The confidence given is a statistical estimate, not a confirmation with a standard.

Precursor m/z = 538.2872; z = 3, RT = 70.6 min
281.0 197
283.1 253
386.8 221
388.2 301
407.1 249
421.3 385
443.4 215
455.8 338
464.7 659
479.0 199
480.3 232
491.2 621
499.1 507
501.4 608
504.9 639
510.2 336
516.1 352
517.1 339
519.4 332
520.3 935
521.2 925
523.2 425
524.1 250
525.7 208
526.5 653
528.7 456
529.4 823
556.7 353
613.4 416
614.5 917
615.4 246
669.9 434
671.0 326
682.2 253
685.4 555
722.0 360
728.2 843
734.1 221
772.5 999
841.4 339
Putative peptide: SYTPQEISAIILQK plus a sodium ion in place of a proton (+21.982 Da), site not determined
Confidence: 0.90
Runners-up: none
Protein match: Chaperone protein DnaK (dnaK, Q182E8); Protein's organism: Clostridioides difficile
Ions assigned: 772.5 -> y7; 614.5 -> y5; 728.2 -> b6; 464.7 -> b8 2+; 501.4 -> y4; 685.4 -> y6; 669.9 -> b12 2+; 613.4 -> b11 2+; 421.3 -> b7 2+; 556.7 -> b10 2+; 841.4 -> b7; 388.2 -> y3; 682.2 -> y12 2+; 615.4 -> y5 isotope; 734.1 -> b13 2+; 386.8 -> y7 2+; 443.4 -> y8 2+

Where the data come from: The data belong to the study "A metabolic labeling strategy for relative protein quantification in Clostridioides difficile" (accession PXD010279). Source organism: Clostridioides difficile 630. Recorded for this sample: strain: 630Δerm; material: cells; extract: cytosolic protein fraction; medium: brain heart infusion (BHI) complex medium; time: early stationary phase; internal standard: 15N-labelled cells grown on 15N-CDCM. Peptides were generated by digestion with trypsin. Peptides were fragmented with CID and the spectra were recorded on LTQ Orbitrap Velos. Fragment masses are of low resolution, good to about 0.5 m/z.